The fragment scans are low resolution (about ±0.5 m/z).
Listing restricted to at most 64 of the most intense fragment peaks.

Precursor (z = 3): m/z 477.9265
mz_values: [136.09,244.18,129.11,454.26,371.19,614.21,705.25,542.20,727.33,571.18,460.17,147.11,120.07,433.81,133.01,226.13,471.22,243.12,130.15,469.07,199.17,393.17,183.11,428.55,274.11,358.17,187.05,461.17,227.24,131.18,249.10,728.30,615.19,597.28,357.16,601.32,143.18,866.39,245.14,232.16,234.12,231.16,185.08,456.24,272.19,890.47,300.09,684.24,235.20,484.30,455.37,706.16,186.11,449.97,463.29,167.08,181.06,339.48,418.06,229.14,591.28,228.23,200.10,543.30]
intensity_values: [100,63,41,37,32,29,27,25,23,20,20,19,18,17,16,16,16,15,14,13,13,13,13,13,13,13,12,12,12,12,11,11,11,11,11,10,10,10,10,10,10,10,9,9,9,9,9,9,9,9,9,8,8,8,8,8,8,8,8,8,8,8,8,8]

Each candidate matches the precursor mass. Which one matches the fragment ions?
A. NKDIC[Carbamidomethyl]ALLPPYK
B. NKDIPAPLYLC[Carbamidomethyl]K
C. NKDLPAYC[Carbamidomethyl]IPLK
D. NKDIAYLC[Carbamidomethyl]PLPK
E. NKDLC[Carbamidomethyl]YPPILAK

Which one? D, NKDIAYLC[Carbamidomethyl]PLPK.

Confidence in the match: firm, 99%
Fragment annotation:
- imm(Y), 136.09
- y2+, 244.18
- y1-H2O+, 129.11
- y4+, 454.26
- y5+, 614.21
- b6+, 705.25
- b5+, 542.20
- y6+, 727.33
- y1+, 147.11
- b2-NH3+ or y2-H2O+, 226.13
- b4+, 471.22
- b2+, 243.12
- b3+, 358.17
- y6+ M+1, 728.30
- y5+ M+1, 615.19
- y5-NH3+, 597.28
- y3+, 357.16
- y7+, 890.47
- y4+ M+1, 455.37
- b6+ M+1, 706.16
- b5+ M+1, 543.30